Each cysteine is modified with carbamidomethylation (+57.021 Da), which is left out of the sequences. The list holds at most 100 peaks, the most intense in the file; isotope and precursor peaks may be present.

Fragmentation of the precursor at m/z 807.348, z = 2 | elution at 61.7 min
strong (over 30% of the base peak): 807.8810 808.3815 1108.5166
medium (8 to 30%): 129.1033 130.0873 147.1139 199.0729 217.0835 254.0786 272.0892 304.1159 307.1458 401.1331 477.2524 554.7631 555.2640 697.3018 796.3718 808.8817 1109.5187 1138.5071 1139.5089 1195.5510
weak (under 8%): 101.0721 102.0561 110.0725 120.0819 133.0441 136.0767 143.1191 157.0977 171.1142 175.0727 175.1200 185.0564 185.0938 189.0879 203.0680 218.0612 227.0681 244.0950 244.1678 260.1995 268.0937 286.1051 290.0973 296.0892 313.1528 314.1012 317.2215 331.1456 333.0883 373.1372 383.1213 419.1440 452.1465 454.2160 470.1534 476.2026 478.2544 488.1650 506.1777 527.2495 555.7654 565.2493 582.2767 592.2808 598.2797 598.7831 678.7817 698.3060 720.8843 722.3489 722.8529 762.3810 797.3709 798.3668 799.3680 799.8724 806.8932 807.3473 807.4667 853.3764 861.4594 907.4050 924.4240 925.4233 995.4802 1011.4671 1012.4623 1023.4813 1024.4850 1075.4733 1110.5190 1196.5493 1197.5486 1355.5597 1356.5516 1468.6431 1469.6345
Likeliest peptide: DSSQ[Deamidated]SPSQVDQFCK
Estimated confidence: secure, 99%
Calculated monoisotopic mass: 1612.6675 Da
Explained intensity: 48%
Taxon: Homo sapiens
Stretches of unproven order: D1-S2
Peak assignments: 147.1139 y1, 307.1458 y2, 454.2160 y3, 582.2767 y4, 697.3018 y5, 796.3718 y6, 924.4240 y7, 1011.4671 y8, 1108.5166 y9, 554.7631 y9++, 1195.5510 y10, 598.2797 y10++, 203.0680 b2, 290.0973 b3, 419.1440 b4, 506.1777 b5, 129.1033 y1-H2O, 130.0873 y1-NH3, 565.2493 y4-NH3, 907.4050 y7-NH3, 185.0564 b2-H2O, 272.0892 b3-H2O, 401.1331 b4-H2O, 488.1650 b5-H2O, 175.0727 a2, 807.3473 parent++, 157.0977 internal SP-CO, 185.0938 internal SP, 189.0879 internal SQ[Deamidated]-CO, 199.0729 internal SQ[Deamidated]-H2O, 217.0835 internal SQ[Deamidated], 244.0950 internal DQ, 286.1051 internal SSQ[Deamidated]-H2O, 304.1159 internal SSQ[Deamidated], 313.1528 internal PSQ, 527.2495 internal PSQVD, 101.0721 imm(Q), 120.0819 imm(F), 133.0441 imm(C(cam)), 555.2640 y9++ isotope, 555.7654 y9++ 2nd isotope, 598.7831 y10++ isotope, 698.3060 y5 isotope, 797.3709 y6 isotope, 925.4233 y7 isotope, 1012.4623 y8 isotope, 1109.5187 y9 isotope, 1110.5190 y9 2nd isotope, 1196.5493 y10 isotope, 1197.5486 y10 2nd isotope

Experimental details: Sample species: Homo sapiens. Experimental condition: method: Q Exactive, LC-MS/MS. The proteins were cleaved with trypsin. Frag. method: HCD.